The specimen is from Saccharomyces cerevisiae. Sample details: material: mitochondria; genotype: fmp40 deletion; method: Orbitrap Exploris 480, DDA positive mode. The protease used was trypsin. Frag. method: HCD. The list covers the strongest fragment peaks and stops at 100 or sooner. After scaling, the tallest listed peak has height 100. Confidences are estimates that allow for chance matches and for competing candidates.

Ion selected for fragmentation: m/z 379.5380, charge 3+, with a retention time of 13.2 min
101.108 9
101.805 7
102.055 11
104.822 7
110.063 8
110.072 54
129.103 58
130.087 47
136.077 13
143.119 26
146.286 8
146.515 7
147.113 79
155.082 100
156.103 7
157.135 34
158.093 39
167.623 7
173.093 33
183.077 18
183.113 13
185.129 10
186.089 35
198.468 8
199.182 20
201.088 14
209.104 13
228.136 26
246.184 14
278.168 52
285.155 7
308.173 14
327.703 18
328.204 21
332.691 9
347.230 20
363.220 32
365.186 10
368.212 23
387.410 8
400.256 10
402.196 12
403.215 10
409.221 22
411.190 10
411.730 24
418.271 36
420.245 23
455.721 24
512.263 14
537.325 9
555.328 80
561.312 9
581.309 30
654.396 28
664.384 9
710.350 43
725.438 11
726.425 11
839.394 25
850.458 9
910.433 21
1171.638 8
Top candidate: ILAEEYRDK
Reliability: 0.99
Alternative assignments: none
Theoretical neutral mass: 1135.5873 Da | Mass error: +4.2 ppm | Matched intensity: 29% | Precursor neutral mass: 1135.592 Da
Peak identities:
101.108	imm(K)
102.055	imm(E)
129.103	y(1)-18
130.087	y(1)-17
136.077	imm(Y)
147.113	y(1)
199.182	a(2)
411.190	y(6)-18^2
455.721	y(7)^2
512.263	y(8)^2
581.309	y(4)
710.350	y(5)
839.394	y(6)
910.433	y(7)